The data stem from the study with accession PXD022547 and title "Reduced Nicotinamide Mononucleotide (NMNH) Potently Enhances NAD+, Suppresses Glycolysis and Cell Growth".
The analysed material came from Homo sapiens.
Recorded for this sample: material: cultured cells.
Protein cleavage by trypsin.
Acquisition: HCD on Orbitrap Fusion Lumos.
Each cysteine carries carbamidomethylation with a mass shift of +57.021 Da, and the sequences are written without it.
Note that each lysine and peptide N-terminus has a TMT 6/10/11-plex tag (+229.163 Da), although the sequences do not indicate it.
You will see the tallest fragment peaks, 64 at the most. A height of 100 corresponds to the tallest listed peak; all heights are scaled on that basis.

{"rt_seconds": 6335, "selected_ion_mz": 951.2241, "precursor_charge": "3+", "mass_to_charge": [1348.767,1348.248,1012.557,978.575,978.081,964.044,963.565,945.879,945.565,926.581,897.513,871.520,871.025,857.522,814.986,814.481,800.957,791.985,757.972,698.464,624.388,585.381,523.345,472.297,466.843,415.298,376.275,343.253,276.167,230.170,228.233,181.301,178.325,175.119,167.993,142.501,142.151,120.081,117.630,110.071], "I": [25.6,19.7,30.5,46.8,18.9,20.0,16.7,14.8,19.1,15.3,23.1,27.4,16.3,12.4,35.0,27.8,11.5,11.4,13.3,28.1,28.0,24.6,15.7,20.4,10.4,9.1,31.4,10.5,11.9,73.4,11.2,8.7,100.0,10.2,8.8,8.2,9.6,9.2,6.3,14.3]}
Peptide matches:
1) LELLIDKTENLVDSSVTFK, 99%
Modifications: only the fixed ones
Formula: C121[13C]12H222N25[15N]3O39
Theoretical neutral mass: 2850.6563 Da
Explained intensity: 55%
Cleavages seen: 12 of 18
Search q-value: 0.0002
Taxon: Homo sapiens
Measured neutral mass: 2850.650 Da
Order taken from the database: I5-D6, K7-N10, S14-V16
Identified fragments:
m/z 376.275: y1+
m/z 523.345: y2+
m/z 624.388: y3+
m/z 897.513: y6+
m/z 1012.557: y7+
m/z 963.565: y13++
m/z 343.253: b1+
m/z 472.297: b2+
m/z 585.381: b3+
m/z 698.464: b4+
m/z 926.581: b6+
m/z 814.481: b10++
m/z 871.025: b11++
m/z 978.081: b13++
m/z 945.565: p-NH3+++
m/z 120.081: imm. F
m/z 230.170: cleaved tag
m/z 814.986: b10++ M+1
m/z 871.520: b11++ M+1